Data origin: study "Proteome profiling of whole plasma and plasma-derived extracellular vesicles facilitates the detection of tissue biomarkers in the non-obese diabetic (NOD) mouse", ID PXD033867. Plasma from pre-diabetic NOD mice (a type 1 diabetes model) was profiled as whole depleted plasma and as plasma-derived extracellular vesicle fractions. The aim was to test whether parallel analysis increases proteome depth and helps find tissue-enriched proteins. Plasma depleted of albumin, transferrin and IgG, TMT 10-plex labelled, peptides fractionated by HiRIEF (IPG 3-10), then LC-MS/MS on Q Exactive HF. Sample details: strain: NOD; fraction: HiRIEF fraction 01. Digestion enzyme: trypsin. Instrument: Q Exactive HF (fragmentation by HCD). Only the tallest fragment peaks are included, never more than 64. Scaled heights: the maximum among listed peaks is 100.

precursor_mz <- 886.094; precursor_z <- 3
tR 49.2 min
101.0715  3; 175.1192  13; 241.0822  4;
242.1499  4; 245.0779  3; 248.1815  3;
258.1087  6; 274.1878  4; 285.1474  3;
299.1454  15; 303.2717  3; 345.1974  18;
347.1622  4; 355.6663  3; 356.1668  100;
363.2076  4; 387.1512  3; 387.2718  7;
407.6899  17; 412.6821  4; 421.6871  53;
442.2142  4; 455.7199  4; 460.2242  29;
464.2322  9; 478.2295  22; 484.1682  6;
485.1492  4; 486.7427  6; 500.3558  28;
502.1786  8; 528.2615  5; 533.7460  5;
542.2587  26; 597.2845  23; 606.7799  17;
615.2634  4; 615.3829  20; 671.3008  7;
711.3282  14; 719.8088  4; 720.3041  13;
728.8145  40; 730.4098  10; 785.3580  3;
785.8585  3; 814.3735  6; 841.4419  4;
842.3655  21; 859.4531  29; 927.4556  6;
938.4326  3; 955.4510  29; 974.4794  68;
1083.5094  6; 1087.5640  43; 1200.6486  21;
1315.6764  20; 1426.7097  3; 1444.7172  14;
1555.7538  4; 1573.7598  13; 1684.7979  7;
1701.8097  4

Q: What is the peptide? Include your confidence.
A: (tmt)-N(deam)N(deam)HNMLQEEDLIDEDDILVR (prob. 99%)

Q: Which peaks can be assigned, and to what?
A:
* 356.17 = b4^2+
* 974.48 = y8
* 421.69 = b5^2+
* 1087.56 = y9
* 728.81 = b10^2+
* 955.45 = b6
* 460.22 = b2
* 859.45 = y7
* 500.36 = y4
* 542.26 = b7^2+
* 597.28 = b3
* 478.23 = b6^2+
* 842.37 = b5
* 1200.65 = y10
* 1315.68 = y11
* 615.38 = y5
* 345.20 = b1
* 606.78 = b8^2+
* 299.15 = b3^2+
* 1444.72 = y12
* 711.33 = b4
* 175.12 = y1
* 720.30 = b10-NH3^2+
* 1573.76 = y13
* 730.41 = y6
* 502.18 = internal QEED
* 1684.80 = y14-NH3
* 671.30 = b9^2+
* 387.27 = y3
* 927.46 = a6
* 814.37 = a5
* 1083.51 = b7
* 258.11 = internal QE
* 533.75 = b7-NH3^2+
* 719.81 = b10-H2O^2+
* 347.16 = b4-H2O^2+
* 1701.81 = y14
* 841.44 = y7-H2O
* 242.15 = internal LQ
* 442.21 = b2-H2O
* 412.68 = b5-H2O^2+
* 274.19 = y2
* 1555.75 = y13-H2O
* 387.15 = internal QEE
* 785.86 = b11^2+ 13C
* 245.08 = internal ED
* 1426.71 = y12-H2O
* 785.36 = b11^2+
* 101.07 = imm Q
* 938.43 = b6-NH3

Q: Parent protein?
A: Complement C4-B (C4b, P01029), residues 754 to 773.

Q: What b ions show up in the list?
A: b1, b2, b3, b4, b5, b6, b7, b8, b9, b10 and b11.